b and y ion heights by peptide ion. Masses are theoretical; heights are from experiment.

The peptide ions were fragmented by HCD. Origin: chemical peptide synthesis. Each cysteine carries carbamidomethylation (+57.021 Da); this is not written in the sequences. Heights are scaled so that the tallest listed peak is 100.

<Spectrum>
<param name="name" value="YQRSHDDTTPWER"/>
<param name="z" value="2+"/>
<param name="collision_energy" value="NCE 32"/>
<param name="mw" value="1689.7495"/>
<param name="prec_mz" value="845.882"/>
<mz_array>175.119 292.129 448.230 535.262 587.294 672.321 688.341 700.321 787.348 789.389 902.375 904.416 1019.443 1104.470 1156.502 1243.534 1516.645</mz_array>
<intensity_array>61 4 14 5 24 5 7 9 79 100 89 69 15 9 7 24 8</intensity_array>
<label>"y1+" "b2+" "b3+" "b4+" "y4+" "b5+" "y5+" "y11++" "b6+" "y6+" "b7+" "y7+" "y8+" "b9+" "y9+" "y10+" "b12+"</label>
</Spectrum>

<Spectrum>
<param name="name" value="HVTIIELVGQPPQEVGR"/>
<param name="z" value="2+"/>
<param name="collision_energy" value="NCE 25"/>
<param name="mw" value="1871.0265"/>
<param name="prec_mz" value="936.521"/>
<mz_array>175.119 232.140 237.135 331.209 338.182 451.266 460.251 564.350 588.310 685.363 693.393 782.416 806.477 905.545 910.474 962.567 967.496 1066.564 1090.625 1179.648 1187.678 1308.691 1421.775 1534.859 1635.906 1640.901</mz_array>
<intensity_array>5 9 31 4 7 10 3 12 3 4 15 100 20 33 11 11 47 18 51 10 3 15 7 4 19 3</intensity_array>
<label>"y1+" "y2+" "b2+" "y3+" "b3+" "b4+" "y4+" "b5+" "y5+" "y6+" "b6+" "y7+" "b7+" "b8+" "y8+" "b9+" "y9+" "y10+" "b10+" "y11+" "b11+" "y12+" "y13+" "y14+" "y15+" "b15+"</label>
</Spectrum>

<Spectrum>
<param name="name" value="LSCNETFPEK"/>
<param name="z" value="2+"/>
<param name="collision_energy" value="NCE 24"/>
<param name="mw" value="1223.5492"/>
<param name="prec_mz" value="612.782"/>
<mz_array>147.113 201.123 276.155 361.154 373.208 475.197 512.724 520.277 556.240 621.324 705.287 750.367 852.356 864.410 1024.440 1078.451 1111.472</mz_array>
<intensity_array>11 32 5 5 100 5 91 24 45 29 5 15 15 43 58 4 43</intensity_array>
<label>"y1+" "b2+" "y2+" "b3+" "y3+" "b4+" "y8++" "y4+" "y9++" "y5+" "b6+" "y6+" "b7+" "y7+" "y8+" "b9+" "y9+"</label>
</Spectrum>

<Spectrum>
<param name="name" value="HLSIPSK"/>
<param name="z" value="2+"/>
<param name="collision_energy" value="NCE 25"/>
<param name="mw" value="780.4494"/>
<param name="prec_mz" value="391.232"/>
<mz_array>147.113 234.145 251.150 274.663 331.198 338.182 444.282 451.266 531.314 548.319 635.351 644.398</mz_array>
<intensity_array>31 19 79 2 100 15 7 52 59 2 17 56</intensity_array>
<label>"y1+" "y2+" "b2+" "b5++" "y3+" "b3+" "y4+" "b4+" "y5+" "b5+" "b6+" "y6+"</label>
</Spectrum>

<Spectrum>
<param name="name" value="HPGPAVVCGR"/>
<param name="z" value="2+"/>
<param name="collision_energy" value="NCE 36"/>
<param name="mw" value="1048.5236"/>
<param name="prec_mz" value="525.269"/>
<mz_array>175.119 232.140 235.119 379.703 392.171 456.740 491.239 590.308 661.345 758.398 815.419 875.419 912.472</mz_array>
<intensity_array>15 2 98 31 8 13 25 24 17 67 100 3 55</intensity_array>
<label>"y1+" "y2+" "b2+" "y7++" "y3+" "y9++" "y4+" "y5+" "y6+" "y7+" "y8+" "b9+" "y9+"</label>
</Spectrum>